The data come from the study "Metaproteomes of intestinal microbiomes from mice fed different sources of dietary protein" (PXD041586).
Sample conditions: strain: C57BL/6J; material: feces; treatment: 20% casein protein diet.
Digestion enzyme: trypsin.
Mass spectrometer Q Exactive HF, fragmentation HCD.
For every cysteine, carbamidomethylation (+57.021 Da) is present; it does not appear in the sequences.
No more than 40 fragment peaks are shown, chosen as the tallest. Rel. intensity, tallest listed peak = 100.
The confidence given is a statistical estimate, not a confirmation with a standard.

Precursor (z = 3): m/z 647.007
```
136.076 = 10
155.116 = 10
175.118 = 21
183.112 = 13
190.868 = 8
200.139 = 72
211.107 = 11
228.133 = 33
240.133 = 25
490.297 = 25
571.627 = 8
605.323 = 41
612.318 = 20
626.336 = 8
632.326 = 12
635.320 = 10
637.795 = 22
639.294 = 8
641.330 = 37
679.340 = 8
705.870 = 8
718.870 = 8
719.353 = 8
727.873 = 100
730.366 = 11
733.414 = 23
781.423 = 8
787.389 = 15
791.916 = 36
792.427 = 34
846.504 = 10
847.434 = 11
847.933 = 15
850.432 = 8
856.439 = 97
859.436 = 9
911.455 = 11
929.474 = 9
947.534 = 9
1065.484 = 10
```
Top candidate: NIEKPGETTTLKDTTIR, carrying a sodium ion in place of a proton (+21.982 Da) at an undetermined site (high, 90%)
Assignments: y1 = 175.118 | y4 = 490.297 | y5 = 605.323 | y6 = 733.414 | y7 = 846.504 | y8 = 947.534 | y12++ = 679.340 | y13++ = 727.873 | y14++ = 791.916 | y15++ = 856.439 | b2 = 228.133 | y13-H2O++ = 718.870 | y13-NH3++ = 719.353 | y15-H2O++ = 847.434 | y15-NH3++ = 847.933 | b2-NH3 = 211.107 | a2 = 200.139 | prec-NH3+++ = 641.330